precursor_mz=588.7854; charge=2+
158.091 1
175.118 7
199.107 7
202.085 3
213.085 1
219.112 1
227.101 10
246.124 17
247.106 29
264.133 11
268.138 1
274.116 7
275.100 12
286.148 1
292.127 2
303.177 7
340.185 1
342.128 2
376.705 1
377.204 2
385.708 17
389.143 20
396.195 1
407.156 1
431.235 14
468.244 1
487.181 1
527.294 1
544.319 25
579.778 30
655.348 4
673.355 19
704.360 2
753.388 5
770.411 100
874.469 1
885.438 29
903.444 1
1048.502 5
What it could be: {"QYDPELQQR": "confident, 99%"}
Chemical formula: C50H77N15O18; Calculated mass: 1175.5571 Da; Precursor error: -0.7 ppm; Cleavages seen: 8 of 8; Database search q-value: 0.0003; Neutral mass: 1175.556 Da
What each peak is:
158.091 1 y1-NH3
175.118 7 y1
199.107 7 int PE-CO
202.085 3 ?
213.085 1 int DP
219.112 1 ?
227.101 10 int PE
246.124 17 ?
247.106 29 ?
264.133 11 a2
268.138 1 ?
274.116 7 b2-H2O
275.100 12 b2-NH3
286.148 1 y2-NH3
292.127 2 b2
303.177 7 y2
340.185 1 int PEL
342.128 2 int DPE
376.705 1 y6-H2O 2+
377.204 2 ?
385.708 17 y6 2+
389.143 20 b3-H2O
396.195 1 ?
407.156 1 b3
431.235 14 y3
468.244 1 int PELQ
487.181 1 b4-NH3
527.294 1 y4-NH3
544.319 25 y4
579.778 30 precursor-H2O 2+
655.348 4 y5-H2O
673.355 19 y5
704.360 2 ?
753.388 5 y6-NH3
770.411 100 y6
874.469 1 ?
885.438 29 y7
903.444 1 ?
1048.502 5 y8

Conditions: This one is from Arabidopsis thaliana. The proteins underwent trypsin digestion.